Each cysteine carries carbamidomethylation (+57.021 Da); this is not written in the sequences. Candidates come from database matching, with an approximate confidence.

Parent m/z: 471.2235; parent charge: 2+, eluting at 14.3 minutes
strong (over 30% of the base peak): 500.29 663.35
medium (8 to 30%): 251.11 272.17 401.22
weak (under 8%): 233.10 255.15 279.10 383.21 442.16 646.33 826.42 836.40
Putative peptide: DYYVEPR [0.99]
Mods: none
Calculated monoisotopic mass: 940.4290 Da
Precursor mass error: +3.6 ppm
Share of listed intensity explained: 98%
Bonds covered: 5 of 6
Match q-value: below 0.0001
Observed mass: 940.432 Da
Fragment matches:
m/z 272.17: y2
m/z 401.22: y3
m/z 500.29: y4
m/z 663.35: y5
m/z 826.42: y6
m/z 279.10: b2
m/z 442.16: b3
m/z 255.15: y2-NH3
m/z 383.21: y3-H2O
m/z 646.33: y5-NH3
m/z 251.11: a2

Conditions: Sample organism: Phytophthora nicotianae. Experimental condition: material: zoospore flagella membrane fraction; time: zoospore stage; medium: V8 liquid medium, then 2% water agar for 7 days, zoospores released in water; extract: membrane-enriched (Mem-PER), SDS-PAGE gel band in-gel tryptic digest. The enzyme used for digestion was trypsin. Recorded on timsTOF Pro.